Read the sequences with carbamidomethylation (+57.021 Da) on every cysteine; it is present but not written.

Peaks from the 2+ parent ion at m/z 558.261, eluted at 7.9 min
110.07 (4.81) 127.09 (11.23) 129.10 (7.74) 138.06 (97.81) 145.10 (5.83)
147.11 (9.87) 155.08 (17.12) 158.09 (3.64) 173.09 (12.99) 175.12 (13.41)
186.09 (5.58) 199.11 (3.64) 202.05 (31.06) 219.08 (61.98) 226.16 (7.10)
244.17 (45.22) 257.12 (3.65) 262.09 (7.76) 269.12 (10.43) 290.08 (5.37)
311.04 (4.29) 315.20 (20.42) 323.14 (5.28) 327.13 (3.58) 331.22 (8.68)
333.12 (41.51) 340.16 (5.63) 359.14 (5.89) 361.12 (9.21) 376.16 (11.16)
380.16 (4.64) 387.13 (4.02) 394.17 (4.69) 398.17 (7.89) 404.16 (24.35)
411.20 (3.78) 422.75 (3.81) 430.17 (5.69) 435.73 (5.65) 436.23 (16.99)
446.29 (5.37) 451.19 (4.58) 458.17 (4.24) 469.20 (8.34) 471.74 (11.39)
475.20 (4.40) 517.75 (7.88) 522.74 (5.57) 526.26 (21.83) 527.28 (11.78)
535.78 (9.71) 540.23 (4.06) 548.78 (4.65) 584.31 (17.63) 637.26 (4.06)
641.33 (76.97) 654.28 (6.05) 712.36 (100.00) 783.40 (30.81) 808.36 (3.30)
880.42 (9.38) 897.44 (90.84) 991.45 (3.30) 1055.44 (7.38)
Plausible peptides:
#1 AM[Oxidation]NAAGGPDAPK [0.99]
Mods: oxidation on M2
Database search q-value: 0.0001
Neutral mass: 1114.507 Da
Order not fixed by the main ion series: P8-D9
Labelled peaks: 712.36: y(8)+, 897.44: y(10)+, 641.33: y(7)+, 219.08: b(2)+, 244.17: y(2)+, 333.12: b(3)+, 783.40: y(9)+, 404.16: b(4)+, 526.26: p-CH4SO++, 315.20: y(3)+, 584.31: y(6)+, 155.08: b(2)-CH4SO+, 527.28: y(5)+, 376.16: a(4)+, 269.12: b(3)-CH4SO+, 147.11: y(1)+, 880.42: y(10)-NH3+, 262.09: internal-M[Oxidation]N, 129.10: y(1)-H2O+, 226.16: y(2)-H2O+, 340.16: b(4)-CH4SO+, 186.09: internal-NA, 522.74: y(11)++, 475.20: b(5)+, 458.17: b(5)-NH3+, 387.13: b(4)-NH3+, 411.20: b(5)-CH4SO+, 257.12: internal-NAA, 158.09: internal-NA-CO, 327.13: internal-GGPD, 808.36: b(10)-CH4SO+

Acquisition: The digestion used trypsin. Measured on Orbitrap Exploris 480 (HCD).